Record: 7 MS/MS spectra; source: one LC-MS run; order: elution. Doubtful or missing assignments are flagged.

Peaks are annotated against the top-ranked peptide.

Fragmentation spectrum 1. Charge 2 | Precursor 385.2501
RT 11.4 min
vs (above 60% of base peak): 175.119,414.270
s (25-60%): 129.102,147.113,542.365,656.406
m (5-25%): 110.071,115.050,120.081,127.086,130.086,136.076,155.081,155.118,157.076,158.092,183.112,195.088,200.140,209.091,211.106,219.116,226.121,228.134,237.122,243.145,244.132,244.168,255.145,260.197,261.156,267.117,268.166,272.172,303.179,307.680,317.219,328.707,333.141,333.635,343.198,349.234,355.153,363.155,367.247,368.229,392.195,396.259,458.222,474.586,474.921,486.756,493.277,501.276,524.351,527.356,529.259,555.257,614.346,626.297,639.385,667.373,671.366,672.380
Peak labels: no ion series assigned
Sequence: unassigned

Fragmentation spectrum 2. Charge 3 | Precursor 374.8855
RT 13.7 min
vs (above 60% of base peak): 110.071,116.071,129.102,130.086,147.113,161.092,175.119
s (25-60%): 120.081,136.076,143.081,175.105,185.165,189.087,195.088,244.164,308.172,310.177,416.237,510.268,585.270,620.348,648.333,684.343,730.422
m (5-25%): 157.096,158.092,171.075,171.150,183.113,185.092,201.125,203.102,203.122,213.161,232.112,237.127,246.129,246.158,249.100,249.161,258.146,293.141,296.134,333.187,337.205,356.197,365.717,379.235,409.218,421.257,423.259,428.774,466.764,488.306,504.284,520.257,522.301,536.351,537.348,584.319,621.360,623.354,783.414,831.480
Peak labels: no ion series assigned
Sequence: no reliable match

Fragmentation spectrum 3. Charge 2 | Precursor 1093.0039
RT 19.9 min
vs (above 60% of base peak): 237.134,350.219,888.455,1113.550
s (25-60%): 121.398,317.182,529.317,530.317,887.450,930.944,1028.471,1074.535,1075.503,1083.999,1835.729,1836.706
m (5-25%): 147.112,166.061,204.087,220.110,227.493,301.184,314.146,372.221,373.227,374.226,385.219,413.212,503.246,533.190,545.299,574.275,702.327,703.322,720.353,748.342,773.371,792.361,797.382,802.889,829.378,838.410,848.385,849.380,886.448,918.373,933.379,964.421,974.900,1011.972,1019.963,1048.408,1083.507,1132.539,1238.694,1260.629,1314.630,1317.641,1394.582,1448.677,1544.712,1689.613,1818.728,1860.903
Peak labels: no ion series assigned
Sequence: unassigned

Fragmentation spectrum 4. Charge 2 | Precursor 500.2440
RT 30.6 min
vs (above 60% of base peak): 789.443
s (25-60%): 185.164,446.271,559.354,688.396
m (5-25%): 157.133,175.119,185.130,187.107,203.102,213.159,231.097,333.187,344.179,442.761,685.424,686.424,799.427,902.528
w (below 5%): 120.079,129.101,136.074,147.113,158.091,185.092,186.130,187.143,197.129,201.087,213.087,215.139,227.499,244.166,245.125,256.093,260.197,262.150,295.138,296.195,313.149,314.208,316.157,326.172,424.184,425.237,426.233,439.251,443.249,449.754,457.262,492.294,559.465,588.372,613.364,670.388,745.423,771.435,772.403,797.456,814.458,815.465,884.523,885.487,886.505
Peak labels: no ion series assigned
Sequence: unidentified

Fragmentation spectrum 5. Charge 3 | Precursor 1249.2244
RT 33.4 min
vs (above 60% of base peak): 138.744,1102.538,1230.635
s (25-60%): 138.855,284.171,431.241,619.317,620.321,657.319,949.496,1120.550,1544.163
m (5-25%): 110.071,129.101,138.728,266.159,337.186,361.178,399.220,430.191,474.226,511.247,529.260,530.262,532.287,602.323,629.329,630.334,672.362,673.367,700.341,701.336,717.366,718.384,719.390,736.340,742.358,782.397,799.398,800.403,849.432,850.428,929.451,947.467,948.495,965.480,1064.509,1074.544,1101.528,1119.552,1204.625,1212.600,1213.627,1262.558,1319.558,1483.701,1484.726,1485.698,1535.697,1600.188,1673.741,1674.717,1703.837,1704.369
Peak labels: no ion series assigned
Sequence: no confident match

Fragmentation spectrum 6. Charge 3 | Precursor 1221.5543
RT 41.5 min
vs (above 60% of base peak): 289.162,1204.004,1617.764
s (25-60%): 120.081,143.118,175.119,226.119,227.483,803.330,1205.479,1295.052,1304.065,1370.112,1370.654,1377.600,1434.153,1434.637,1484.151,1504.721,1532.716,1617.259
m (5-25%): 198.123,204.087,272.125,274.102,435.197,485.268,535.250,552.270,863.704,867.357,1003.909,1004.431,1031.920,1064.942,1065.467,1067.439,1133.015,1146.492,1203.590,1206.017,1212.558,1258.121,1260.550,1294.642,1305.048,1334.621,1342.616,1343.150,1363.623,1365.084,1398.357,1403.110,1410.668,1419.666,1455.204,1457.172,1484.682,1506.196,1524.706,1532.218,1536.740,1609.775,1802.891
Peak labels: no ion series assigned
Sequence: no peptide assigned

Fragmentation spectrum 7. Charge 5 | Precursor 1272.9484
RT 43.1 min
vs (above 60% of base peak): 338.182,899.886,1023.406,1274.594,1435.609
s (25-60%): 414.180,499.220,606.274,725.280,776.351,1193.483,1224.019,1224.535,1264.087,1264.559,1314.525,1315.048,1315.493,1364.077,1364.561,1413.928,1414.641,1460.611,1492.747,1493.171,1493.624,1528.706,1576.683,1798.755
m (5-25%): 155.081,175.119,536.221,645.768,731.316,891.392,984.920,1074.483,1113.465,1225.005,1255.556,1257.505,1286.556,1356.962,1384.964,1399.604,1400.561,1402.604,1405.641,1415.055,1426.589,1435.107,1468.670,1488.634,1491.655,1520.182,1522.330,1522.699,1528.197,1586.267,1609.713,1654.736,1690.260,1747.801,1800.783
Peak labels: no ion series assigned
Sequence: no reliable match

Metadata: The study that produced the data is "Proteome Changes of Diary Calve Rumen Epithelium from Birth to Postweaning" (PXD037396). The biological material was derived from Bos taurus. The study follows how the rumen epithelium of dairy calves changes in protein make-up from birth to after weaning. Male Holstein calves were sampled at day 0, 30, 60 and 90 of age, five per age. Their rumen epithelium was profiled by label-free shotgun proteomics. Experimental condition: strain: Holstein; material: rumen epithelium. Peptides were produced with trypsin as the protease. Spectra from Q Exactive HF, fragmentation method HCD.